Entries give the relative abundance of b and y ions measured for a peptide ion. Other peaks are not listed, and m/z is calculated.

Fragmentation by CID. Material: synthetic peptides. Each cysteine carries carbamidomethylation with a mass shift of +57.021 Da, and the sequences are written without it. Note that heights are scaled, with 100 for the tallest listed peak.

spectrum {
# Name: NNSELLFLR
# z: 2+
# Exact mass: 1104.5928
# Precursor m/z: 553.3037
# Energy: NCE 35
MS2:
931.49; I=10.8 [b8]
877.51; I=78.5 [y7]
818.40; I=13.8 [b7]
790.48; I=58.4 [y6]
671.34; I=23.1 [b6]
661.44; I=69.2 [y5]
548.36; I=44.6 [y4]
496.28; I=15.4 [y8^2]
445.17; I=24.6 [b4]
439.26; I=7.7 [y7^2]
435.27; I=100.0 [y3]
395.74; I=4.6 [y6^2]
331.22; I=3.1 [y5^2]
316.13; I=16.9 [b3]
288.20; I=49.2 [y2]
229.09; I=36.9 [b2]
175.12; I=12.3 [y1]
}

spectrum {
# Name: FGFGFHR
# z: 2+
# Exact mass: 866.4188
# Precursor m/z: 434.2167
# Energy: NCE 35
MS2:
720.36; I=21.0 [y6]
693.31; I=10.0 [b6]
663.34; I=37.0 [y5]
556.26; I=3.0 [b5]
516.27; I=75.0 [y4]
459.25; I=19.0 [y3]
409.19; I=5.0 [b4]
360.68; I=47.0 [y6^2]
352.17; I=11.0 [b3]
332.17; I=100.0 [y5^2]
312.18; I=16.0 [y2]
258.64; I=3.0 [y4^2]
205.10; I=17.0 [b2]
175.12; I=8.0 [y1]
}

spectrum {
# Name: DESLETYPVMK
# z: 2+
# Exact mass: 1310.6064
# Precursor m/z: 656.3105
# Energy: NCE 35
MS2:
1165.51; I=9.0 [b10]
1067.54; I=42.0 [y9]
1034.47; I=5.0 [b9]
980.51; I=23.0 [y8]
935.40; I=1.0 [b8]
867.43; I=100.0 [y7]
838.35; I=26.0 [b7]
738.39; I=78.0 [y6]
675.28; I=17.0 [b6]
637.34; I=49.0 [y5]
574.24; I=30.0 [b5]
534.28; I=12.0 [y9^2]
490.76; I=1.0 [y8^2]
474.27; I=77.0 [y4]
445.19; I=12.0 [b4]
377.22; I=2.0 [y3]
332.11; I=15.0 [b3]
278.15; I=6.0 [y2]
245.08; I=19.0 [b2]
}

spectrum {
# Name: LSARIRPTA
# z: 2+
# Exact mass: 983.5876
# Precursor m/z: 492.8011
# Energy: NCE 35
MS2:
697.45; I=12.5 [b6]
557.34; I=30.0 [y5]
541.35; I=2.5 [b5]
448.28; I=100.0 [b8^2]
444.26; I=12.5 [y4]
436.26; I=7.5 [y8^2]
428.26; I=92.5 [b4]
397.75; I=10.0 [b7^2]
392.74; I=15.0 [y7^2]
357.22; I=2.5 [y6^2]
349.23; I=35.0 [b6^2]
288.16; I=17.5 [y3]
201.12; I=7.5 [b2]
191.10; I=5.0 [y2]
}

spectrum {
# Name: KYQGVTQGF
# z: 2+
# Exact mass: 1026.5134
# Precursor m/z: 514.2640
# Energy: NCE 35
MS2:
862.44; I=9.0 [b8]
805.42; I=19.0 [b7]
736.36; I=4.0 [y7]
677.36; I=9.0 [b6]
608.30; I=13.0 [y6]
576.31; I=100.0 [b5]
551.28; I=1.0 [y5]
477.25; I=2.0 [b4]
452.21; I=80.0 [y4]
431.72; I=6.0 [b8^2]
420.22; I=12.0 [b3]
403.21; I=3.0 [b7^2]
351.17; I=5.0 [y3]
292.17; I=3.0 [b2]
223.11; I=10.0 [y2]
166.09; I=4.0 [y1]
}

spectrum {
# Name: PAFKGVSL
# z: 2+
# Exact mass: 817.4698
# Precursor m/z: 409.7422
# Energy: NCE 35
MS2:
721.42; I=39.0 [y7]
687.38; I=27.0 [b7]
650.39; I=100.0 [y6]
600.35; I=32.0 [b6]
503.32; I=13.0 [y5]
501.28; I=2.0 [b5]
444.26; I=6.0 [b4]
375.22; I=3.0 [y4]
361.22; I=2.0 [y7^2]
344.19; I=24.0 [b7^2]
318.20; I=1.0 [y3]
316.17; I=8.0 [b3]
300.68; I=3.0 [b6^2]
251.14; I=1.0 [b5^2]
219.13; I=28.0 [y2]
169.10; I=25.0 [b2]
132.10; I=12.0 [y1]
}

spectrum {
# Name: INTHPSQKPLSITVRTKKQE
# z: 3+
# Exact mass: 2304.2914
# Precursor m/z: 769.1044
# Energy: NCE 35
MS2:
1399.83; I=6.0 [y12]
1189.69; I=3.0 [y10]
1102.66; I=2.0 [y9]
1079.63; I=1.0 [b19^2]
1039.59; I=5.0 [y18^2]
1015.60; I=19.0 [b18^2]
989.57; I=13.0 [y8]
951.55; I=15.0 [b17^2]
920.54; I=100.0 [y16^2]
906.48; I=4.0 [b8]
888.53; I=4.0 [y7]
872.01; I=7.0 [y15^2]
836.98; I=2.0 [b15^2]
828.49; I=2.0 [y14^2]
789.46; I=2.0 [y6]
778.38; I=2.0 [b7]
709.39; I=2.0 [b13^2]
700.42; I=8.0 [y12^2]
651.89; I=2.0 [y11^2]
650.33; I=2.0 [b6]
633.36; I=2.0 [y5]
595.35; I=1.0 [y10^2]
558.81; I=1.0 [b10^2]
466.24; I=8.0 [b4]
404.21; I=4.0 [y3]
}

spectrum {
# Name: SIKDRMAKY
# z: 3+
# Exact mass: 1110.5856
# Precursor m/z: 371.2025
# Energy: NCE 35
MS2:
668.35; I=1.0 [y5]
512.25; I=3.0 [y4]
465.76; I=12.0 [b8^2]
456.24; I=100.0 [y7^2]
444.25; I=3.0 [b4]
392.19; I=7.0 [y6^2]
334.68; I=6.0 [y5^2]
300.68; I=1.0 [b5^2]
201.12; I=5.0 [b2]
182.08; I=6.0 [y1]
165.11; I=3.0 [b3^2]
}